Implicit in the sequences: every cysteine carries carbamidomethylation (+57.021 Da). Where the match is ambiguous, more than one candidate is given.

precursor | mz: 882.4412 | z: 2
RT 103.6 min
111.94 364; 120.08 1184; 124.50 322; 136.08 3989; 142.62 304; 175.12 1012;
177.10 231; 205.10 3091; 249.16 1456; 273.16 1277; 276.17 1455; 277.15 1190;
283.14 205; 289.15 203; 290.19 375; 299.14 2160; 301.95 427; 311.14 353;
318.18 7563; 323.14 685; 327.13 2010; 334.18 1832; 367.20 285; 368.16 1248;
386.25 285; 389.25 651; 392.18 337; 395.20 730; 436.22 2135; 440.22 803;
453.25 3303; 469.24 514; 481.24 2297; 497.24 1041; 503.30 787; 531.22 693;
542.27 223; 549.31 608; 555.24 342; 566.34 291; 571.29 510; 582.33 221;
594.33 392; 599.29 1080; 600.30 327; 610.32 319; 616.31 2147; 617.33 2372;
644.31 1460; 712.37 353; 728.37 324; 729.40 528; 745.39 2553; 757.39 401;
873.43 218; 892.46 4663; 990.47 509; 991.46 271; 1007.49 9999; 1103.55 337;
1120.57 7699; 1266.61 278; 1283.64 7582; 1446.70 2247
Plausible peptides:
1) FGLYYIDFQNNLTR	0.99
Modifications: none | Monoisotopic mass: 1762.8679 Da | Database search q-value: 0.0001 | Residues the ladder does not order: F1-G2
Annotation: 120.08 is Imm-F, 136.08 is Imm-Y, 175.12 is y1, 177.10 is a2, 205.10 is b2, 249.16 is LY-28 internal, 276.17 is y2, 277.15 is LY internal, 290.19 is a3, 299.14 is YY-28 internal, 318.18 is b3, 327.13 is YY internal, 334.18 is GLY internal, 389.25 is y3, 392.18 is YID internal, 440.22 is LYY internal, 453.25 is a4, 481.24 is b4, 497.24 is GLYY internal, 503.30 is y4, 616.31 is a5, 617.33 is y5, 644.31 is b5, 728.37 is y6-17, 729.40 is a6, 745.39 is y6, 757.39 is b6, 873.43 is prec-18^2, 892.46 is y7, 1007.49 is y8, 1103.55 is y9-17, 1120.57 is y9, 1266.61 is y10-17, 1283.64 is y10, 1446.70 is y11

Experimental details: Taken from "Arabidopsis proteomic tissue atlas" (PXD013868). Sampled organism(s): Arabidopsis thaliana. Sample details: strain: Columbia-0; genotype: wild type. Peptides were generated by digestion with trypsin. Instrument: Q Exactive HF (fragmentation by HCD).